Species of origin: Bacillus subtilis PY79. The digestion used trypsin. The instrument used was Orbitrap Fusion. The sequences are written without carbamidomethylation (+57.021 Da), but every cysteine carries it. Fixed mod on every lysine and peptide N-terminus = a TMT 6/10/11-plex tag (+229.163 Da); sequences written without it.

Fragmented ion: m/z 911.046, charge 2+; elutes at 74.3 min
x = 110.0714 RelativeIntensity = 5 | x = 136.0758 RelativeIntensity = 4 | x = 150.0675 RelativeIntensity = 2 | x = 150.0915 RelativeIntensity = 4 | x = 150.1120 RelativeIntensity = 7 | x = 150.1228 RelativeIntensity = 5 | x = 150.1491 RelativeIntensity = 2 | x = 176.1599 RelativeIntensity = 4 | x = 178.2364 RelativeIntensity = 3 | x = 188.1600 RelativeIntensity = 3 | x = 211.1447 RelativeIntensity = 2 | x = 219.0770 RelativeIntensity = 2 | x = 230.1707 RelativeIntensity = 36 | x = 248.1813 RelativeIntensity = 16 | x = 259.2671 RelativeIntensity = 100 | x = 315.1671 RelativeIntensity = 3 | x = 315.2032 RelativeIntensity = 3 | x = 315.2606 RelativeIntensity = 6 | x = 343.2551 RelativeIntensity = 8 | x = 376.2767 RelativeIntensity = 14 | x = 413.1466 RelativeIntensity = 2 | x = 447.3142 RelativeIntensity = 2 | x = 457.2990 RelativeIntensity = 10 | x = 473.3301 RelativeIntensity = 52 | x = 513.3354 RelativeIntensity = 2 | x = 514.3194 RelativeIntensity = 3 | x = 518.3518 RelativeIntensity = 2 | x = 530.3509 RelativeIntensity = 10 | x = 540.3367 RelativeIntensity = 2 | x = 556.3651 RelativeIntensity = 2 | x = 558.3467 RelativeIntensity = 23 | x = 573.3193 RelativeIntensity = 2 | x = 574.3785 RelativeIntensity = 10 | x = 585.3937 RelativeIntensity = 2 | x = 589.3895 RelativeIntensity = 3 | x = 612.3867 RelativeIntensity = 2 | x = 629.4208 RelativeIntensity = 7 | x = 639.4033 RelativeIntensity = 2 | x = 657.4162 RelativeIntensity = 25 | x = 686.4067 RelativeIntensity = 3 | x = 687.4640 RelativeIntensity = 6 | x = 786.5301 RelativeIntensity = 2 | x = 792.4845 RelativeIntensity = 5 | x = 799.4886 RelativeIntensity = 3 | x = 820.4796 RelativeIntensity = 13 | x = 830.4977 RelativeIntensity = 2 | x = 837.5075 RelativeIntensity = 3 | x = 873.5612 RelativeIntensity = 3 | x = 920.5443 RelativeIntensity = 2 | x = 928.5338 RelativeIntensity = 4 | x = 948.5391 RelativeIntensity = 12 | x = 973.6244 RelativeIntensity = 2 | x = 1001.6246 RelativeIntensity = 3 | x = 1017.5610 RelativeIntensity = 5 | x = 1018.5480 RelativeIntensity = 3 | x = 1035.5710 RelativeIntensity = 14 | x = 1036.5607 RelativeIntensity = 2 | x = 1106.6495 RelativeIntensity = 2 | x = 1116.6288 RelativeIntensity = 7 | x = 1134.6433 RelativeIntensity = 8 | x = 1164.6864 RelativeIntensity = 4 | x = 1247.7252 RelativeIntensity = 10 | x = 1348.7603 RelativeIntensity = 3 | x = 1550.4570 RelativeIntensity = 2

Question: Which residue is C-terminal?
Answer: Lysine, i.e. K.

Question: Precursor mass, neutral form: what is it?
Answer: 1820.077 Da. Working: subtract the proton mass 1.00728 from the m/z, then multiply by 2.

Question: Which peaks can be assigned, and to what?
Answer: 136.0758 = imm(Y), 230.1707 = whole tag, 315.1671 = internal NTV, 315.2606 = a1+, 343.2551 = b1+, 376.2767 = y1+, 457.2990 = b2+, 473.3301 = y2+, 530.3509 = a3+, 540.3367 = b3-H2O+, 556.3651 = y3-H2O+, 558.3467 = b3+, 574.3785 = y3+, 629.4208 = a4+, 639.4033 = b4-H2O+, 657.4162 = b4+, 687.4640 = y4+, 786.5301 = y5+, 792.4845 = a5+, 820.4796 = b5+, 873.5612 = y6+, 920.5443 = a6+, 948.5391 = b6+, 1001.6246 = y7+, 1017.5610 = b7-H2O+, 1018.5480 = b7-NH3+, 1035.5710 = b7+, 1106.6495 = a8+, 1116.6288 = b8-H2O+, 1134.6433 = b8+, 1164.6864 = y8+, 1247.7252 = b9+, 1348.7603 = b10+

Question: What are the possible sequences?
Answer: LNTVYQSVLTPK
Confidence: 0.99

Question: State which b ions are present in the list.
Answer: b1, b2, b3, b4, b5, b6, b7, b8, b9 and b10.